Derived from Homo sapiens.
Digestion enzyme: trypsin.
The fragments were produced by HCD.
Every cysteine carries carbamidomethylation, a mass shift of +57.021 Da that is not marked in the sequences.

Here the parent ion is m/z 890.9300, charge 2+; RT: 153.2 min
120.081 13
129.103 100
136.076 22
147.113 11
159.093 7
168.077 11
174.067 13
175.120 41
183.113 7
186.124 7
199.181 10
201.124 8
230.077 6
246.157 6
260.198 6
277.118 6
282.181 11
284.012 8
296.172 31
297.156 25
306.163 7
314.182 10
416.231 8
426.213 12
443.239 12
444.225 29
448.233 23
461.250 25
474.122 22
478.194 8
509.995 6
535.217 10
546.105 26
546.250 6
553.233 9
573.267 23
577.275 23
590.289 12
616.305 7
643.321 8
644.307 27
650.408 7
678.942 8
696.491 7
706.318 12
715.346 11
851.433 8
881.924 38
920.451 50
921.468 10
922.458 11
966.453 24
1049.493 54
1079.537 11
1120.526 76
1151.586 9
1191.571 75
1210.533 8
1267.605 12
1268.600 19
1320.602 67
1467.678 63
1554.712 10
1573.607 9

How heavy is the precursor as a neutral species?
1779.845 Da = 2 × (m/z − 1.00728).

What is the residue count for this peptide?
Residues: 16.

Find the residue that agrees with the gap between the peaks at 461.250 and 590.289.
Peak-to-peak difference 129.039; matches glutamate (E), residue mass 129.043.

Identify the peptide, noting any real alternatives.
#1 QGKFEAAETLEEAAMR 0.99

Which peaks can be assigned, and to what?
175.12 [y1], 306.16 [y2], 448.23 [y4], 577.28 [y5], 706.32 [y6], 920.45 [y8], 1049.49 [y9], 1120.53 [y10], 1191.57 [y11], 1320.60 [y12], 1467.68 [y13], 314.18 [b3], 461.25 [b4], 590.29 [b5], 168.08 [b2-H2O], 296.17 [b3-H2O], 297.16 [b3-NH3], 443.24 [b4-H2O], 444.23 [b4-NH3], 573.27 [b5-NH3], 643.32 [b6-H2O], 644.31 [b6-NH3], 715.35 [b7-NH3], 881.92 [precursor-H2O(2+)], 186.12 [GK internal], 277.12 [FE internal], 120.08 [immonium F]